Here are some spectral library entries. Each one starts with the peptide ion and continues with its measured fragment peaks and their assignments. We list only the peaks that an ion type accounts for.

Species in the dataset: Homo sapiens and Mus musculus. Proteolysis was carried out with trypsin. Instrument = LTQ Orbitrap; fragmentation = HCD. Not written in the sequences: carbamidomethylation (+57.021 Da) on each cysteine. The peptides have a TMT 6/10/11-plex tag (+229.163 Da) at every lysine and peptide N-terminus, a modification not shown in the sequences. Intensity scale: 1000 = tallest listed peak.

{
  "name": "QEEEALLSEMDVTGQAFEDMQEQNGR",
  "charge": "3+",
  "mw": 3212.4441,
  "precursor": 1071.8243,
  "mass": [1610.681, 1510.637, 1509.634, 1504.701, 1324.555, 1258.634, 1253.518, 1240.624, 1129.591, 1111.582, 1106.451, 1088.439, 1042.560, 1014.565, 977.408, 929.476, 901.482, 862.382, 816.393, 788.398, 745.355, 731.342, 717.361, 616.313, 603.284, 588.318, 487.271, 474.241, 463.149, 457.215, 392.145, 358.228, 346.183, 330.234, 329.156, 316.150, 287.134, 260.106, 258.108, 257.124, 247.074, 240.098, 232.140, 230.170, 217.081, 201.123, 189.087, 186.087, 183.113, 175.119, 159.076, 158.092, 120.081],
  "RelativeIntensity": [60, 89, 79, 106, 123, 71, 172, 54, 75, 86, 116, 29, 303, 29, 145, 837, 101, 302, 1000, 96, 459, 69, 70, 144, 104, 33, 104, 139, 63, 41, 55, 77, 85, 30, 54, 34, 63, 28, 35, 41, 73, 35, 79, 78, 144, 50, 52, 57, 29, 65, 28, 49, 52],
  "ion": ["y14", "y13 isotope", "y13", "b11", "y11", "b9", "y10", "b9-H2O", "b8", "b8-H2O", "y9", "y9-H2O", "b7", "a7", "y8", "b6", "a6", "y7", "b5", "a5", "b4", "y6", "a4", "b3", "y5", "a3", "b2", "y4", "SEMD internal", "y4-NH3", "FED internal", "b1", "y3", "a1", "y3-NH3", "DVT internal", "TGQ internal", "MQ internal", "QE internal", "GQA internal", "MD internal", "QE-H2O internal", "y2", "cleaved tag", "SE internal", "LS internal", "SE-CO internal", "GQ internal", "LS-H2O internal", "y1", "TG internal", "y1-NH3", "immonium F"]
}
Conf.: high

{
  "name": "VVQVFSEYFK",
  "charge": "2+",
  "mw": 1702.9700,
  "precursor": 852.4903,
  "mass": [1375.743, 1276.677, 1181.639, 1148.616, 1049.550, 1018.576, 1000.566, 902.481, 889.536, 815.449, 802.501, 686.407, 655.434, 627.439, 556.366, 528.371, 523.345, 428.307, 400.312, 376.276, 329.239, 301.243, 230.170, 228.134, 136.076, 120.081],
  "RelativeIntensity": [85, 58, 47, 82, 182, 110, 40, 134, 75, 53, 116, 163, 179, 63, 462, 79, 163, 271, 54, 395, 364, 248, 1000, 92, 99, 127],
  "ion": ["y9", "y8", "b8", "y7", "y6", "b7", "b7-H2O", "y5", "b6", "y4", "b5", "y3", "b4", "a4", "b3", "a3", "y2", "b2", "a2", "y1", "b1", "a1", "cleaved tag", "VQ internal", "immonium Y", "immonium F"]
}
Conf.: high